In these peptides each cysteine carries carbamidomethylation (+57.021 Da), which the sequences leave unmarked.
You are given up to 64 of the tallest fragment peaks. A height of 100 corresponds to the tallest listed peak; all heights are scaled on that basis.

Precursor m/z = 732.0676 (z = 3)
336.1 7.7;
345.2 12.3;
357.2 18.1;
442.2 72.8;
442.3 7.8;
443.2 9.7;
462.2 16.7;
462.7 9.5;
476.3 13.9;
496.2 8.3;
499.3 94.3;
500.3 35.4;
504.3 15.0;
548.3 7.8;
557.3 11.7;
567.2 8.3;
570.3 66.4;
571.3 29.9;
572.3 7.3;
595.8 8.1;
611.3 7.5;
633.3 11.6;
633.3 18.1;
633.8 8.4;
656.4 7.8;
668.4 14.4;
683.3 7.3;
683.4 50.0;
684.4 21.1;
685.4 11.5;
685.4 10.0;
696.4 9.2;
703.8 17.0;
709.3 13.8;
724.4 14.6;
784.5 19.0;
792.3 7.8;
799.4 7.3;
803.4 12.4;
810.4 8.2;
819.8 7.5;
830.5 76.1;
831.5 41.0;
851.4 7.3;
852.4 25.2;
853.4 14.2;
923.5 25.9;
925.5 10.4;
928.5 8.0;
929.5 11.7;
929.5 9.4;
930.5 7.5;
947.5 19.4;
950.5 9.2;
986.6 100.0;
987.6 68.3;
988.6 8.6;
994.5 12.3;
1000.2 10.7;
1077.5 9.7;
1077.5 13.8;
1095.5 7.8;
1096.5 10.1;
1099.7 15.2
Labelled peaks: 345.2 [y3], 357.2 [b4], 442.2 [y4], 476.3 [a5], 499.3 [y5], 500.3 [y5 iso1], 504.3 [b5], 548.3 [b11²⁺], 570.3 [y6], 571.3 [y6 iso1], 595.8 [b12-H2O²⁺], 633.3 [b13²⁺], 683.4 [y7], 684.4 [y7 iso1], 696.4 [a7], 724.4 [b7], 830.5 [y8], 831.5 [y8 iso1], 852.4 [b8], 853.4 [b8 iso1], 923.5 [b9], 925.5 [b19²⁺], 929.5 [y9], 986.6 [y10], 987.6 [y10 iso1], 994.5 [b10], 1077.5 [b11-H2O], 1095.5 [b11], 1099.7 [y11]
Proposed sequence: ITAAFGYQAATLGVFLAGPPTK [very strong]
Calculated mass: 2193.1834 Da | Error: -1.1 ppm | Share of listed intensity explained: 72% | Cleavages seen: 15 of 21 | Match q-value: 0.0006 | Protein: Trans-2-enoyl-CoA reductase (TER, Q5EU90) | Neutral mass: 2193.181 Da

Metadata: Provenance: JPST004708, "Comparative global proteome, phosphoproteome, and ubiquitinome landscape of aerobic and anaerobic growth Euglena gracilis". Biological source: Euglena gracilis. Experimental condition: strain: NIES-48; material: cells; treatment: anaerobic (sealed, dark, no shaking, 2 days); medium: nitrogen-free modified Cramer-Myers medium pH 3.5; extract: K-epsilon-GG ubiquitin remnant peptide enrichment; method: timsTOF HT, 60 min gradient, DDA. The protease here was trypsin. The fragment scans are low resolution (about ±0.5 m/z).